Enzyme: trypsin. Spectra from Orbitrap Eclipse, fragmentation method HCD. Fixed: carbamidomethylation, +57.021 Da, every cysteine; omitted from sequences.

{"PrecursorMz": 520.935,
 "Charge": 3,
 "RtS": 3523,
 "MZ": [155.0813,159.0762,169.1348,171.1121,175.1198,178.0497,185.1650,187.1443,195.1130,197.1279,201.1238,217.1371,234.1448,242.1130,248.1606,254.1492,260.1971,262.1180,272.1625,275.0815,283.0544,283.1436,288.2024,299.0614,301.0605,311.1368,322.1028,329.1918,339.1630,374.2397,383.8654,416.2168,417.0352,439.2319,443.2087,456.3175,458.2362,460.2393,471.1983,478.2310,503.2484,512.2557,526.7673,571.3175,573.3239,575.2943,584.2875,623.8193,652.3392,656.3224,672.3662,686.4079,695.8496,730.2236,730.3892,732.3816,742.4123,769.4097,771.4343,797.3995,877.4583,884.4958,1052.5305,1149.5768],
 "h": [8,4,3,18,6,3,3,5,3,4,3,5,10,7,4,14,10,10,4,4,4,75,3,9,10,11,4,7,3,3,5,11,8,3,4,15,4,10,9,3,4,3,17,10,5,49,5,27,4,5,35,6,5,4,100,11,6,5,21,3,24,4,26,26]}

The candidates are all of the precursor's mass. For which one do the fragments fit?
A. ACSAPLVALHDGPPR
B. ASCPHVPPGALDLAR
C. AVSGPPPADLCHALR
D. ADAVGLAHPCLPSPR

(C)
The b and y ion matches total 1 for A, 3 for B, 12 for C and 2 for D.

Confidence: secure
Explained peaks:
171.11	b2
175.12	y1
242.11	internal SGP
288.20	y2
339.16	internal SGPP
478.23	internal PPPAD
526.77	y9++
575.29	y10++
623.82	y11++
652.34	y12++
656.32	y5
695.85	y13++
769.41	y6
1052.53	y9
1149.58	y10